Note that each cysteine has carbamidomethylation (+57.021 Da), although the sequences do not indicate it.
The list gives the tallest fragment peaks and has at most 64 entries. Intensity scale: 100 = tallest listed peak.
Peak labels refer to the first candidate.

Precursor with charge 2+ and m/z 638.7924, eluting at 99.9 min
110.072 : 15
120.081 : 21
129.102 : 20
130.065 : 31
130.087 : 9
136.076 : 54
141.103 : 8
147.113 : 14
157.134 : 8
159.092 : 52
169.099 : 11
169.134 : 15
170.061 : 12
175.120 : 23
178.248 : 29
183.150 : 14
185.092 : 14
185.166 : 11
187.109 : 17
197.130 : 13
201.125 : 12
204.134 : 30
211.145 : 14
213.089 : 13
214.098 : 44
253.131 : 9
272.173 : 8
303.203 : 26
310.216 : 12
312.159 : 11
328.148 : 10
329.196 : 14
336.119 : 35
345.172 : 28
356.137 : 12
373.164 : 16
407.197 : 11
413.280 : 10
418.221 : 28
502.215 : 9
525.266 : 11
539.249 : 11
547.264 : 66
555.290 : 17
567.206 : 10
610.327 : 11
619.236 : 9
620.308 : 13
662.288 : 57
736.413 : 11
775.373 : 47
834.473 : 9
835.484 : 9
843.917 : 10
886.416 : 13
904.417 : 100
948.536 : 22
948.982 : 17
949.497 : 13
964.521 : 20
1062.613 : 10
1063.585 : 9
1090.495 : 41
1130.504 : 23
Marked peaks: y(1) at 175.120, y(3) at 418.221, y(4) at 547.264, y(5) at 662.288, y(6) at 775.373, y(7) at 904.417, y(8) at 1090.495, b(2) at 373.164, b(3) at 502.215, y(7)-H2O at 886.416, a(2) at 345.172, Imm-W at 159.092
Possible sequences:
- WWELN[+0.9840]EGWR - 0.99
Chemical formula: C61H77N15O16; Monoisotopic mass: 1275.5673 Da; Error: +2.3 ppm; Explained intensity: 37%; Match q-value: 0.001; Measured neutral mass: 1275.570 Da; Residues whose order the peaks leave open: G7-W8

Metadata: Sample: Moorella thermoacetica ATCC 39073. Proteolysis: trypsin. The spectra come from Orbitrap Fusion Lumos, and fragmentation was by HCD.